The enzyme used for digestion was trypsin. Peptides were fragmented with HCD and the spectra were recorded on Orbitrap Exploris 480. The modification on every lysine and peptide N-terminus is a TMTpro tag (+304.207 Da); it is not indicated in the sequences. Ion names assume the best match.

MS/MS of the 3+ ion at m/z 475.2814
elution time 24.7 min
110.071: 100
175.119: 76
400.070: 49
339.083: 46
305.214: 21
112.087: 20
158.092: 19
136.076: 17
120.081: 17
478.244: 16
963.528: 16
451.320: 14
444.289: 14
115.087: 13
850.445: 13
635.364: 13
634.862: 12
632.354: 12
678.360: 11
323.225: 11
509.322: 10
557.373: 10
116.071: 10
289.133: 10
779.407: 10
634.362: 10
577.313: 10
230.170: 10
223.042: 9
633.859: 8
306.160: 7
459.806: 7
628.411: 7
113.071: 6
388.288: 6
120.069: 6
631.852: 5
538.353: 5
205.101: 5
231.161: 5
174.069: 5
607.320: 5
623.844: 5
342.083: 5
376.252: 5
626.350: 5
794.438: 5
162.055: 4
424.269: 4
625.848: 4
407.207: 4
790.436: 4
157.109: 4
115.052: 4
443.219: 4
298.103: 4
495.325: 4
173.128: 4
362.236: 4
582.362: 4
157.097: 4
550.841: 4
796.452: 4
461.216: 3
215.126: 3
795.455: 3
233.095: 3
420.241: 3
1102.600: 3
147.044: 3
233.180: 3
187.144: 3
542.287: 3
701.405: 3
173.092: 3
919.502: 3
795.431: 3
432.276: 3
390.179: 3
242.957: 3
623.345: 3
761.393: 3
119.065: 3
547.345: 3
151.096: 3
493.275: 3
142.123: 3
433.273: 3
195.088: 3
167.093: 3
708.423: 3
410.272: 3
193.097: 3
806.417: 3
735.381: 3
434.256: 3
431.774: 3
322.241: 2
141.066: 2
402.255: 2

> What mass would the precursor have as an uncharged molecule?
Subtract 1.00728 from the m/z and multiply the result by 3: 1422.822 Da.

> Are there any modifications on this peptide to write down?
None to report.

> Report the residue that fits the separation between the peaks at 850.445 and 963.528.
The separation is 113.083, consistent with leucine or isoleucine (L/I) at residue mass 113.084.

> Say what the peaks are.
112.09 → immonium R-NH3
157.11 → y1-H2O
158.09 → y1-NH3
175.12 → y1
231.16 → b1++
289.13 → y2-NH3
305.21 → tag ion
306.16 → y2
323.23 → b3++
390.18 → y3-NH3
407.21 → y3
424.27 → b5++
461.22 → y4-NH3
478.24 → y4
509.32 → b7++
550.84 → b8-H2O++
557.37 → b2-NH3
577.31 → y5
628.41 → b3-NH3
678.36 → y6
761.39 → y7-H2O
779.41 → y7
850.45 → y8
963.53 → y9

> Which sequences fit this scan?
RLATTVATMR (0.99)

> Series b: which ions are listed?
b1, b3, b5 and b7.